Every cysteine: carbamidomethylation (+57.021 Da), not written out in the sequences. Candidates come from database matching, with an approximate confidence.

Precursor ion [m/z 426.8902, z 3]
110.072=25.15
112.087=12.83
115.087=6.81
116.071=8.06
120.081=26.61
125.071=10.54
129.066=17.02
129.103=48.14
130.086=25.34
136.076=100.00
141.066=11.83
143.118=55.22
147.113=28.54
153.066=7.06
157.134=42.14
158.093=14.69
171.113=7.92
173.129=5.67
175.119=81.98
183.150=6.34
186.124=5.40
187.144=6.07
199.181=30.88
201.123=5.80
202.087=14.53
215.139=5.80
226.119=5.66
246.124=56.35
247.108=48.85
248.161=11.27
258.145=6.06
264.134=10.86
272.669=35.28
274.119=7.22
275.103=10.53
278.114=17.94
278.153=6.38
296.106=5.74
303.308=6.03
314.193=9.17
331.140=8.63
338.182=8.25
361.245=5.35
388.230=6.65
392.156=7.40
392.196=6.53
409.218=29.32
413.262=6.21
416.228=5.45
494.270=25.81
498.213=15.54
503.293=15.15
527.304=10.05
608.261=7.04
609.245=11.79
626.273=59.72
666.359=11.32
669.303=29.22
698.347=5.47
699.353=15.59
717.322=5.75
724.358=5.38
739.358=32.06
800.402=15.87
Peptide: QYGITGDNVRR, 90%
Calculated mass: 1277.6476 Da | Matched intensity: 33% | Backbone bonds with an ion: 4 of 10 | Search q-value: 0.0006 | Organism: Mus musculus
Annotated peaks: 175.119 [y1+ +R] | 272.669 [y4++ +NVR] | 409.218 [y7++ +TGD] | 494.270 [y9++ +GI] | 158.093 [y1-NH3+] | 314.193 [y2-NH3+] | 413.262 [y3-NH3+] | 527.304 [y4-NH3+] | 699.353 [y6-NH3+] | 800.402 [y7-NH3+] | 274.119 [b2-H2O+] | 275.103 [b2-NH3+] | 331.140 [b3-H2O+] | 717.322 [b7-H2O+] | 264.134 [a2+] | 112.087 [imm R-NH3] | 136.076 [imm Y]

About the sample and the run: The sample analysed here came from Mus musculus. Digestion was done with trypsin. Spectra from Q Exactive HF, fragmentation method HCD.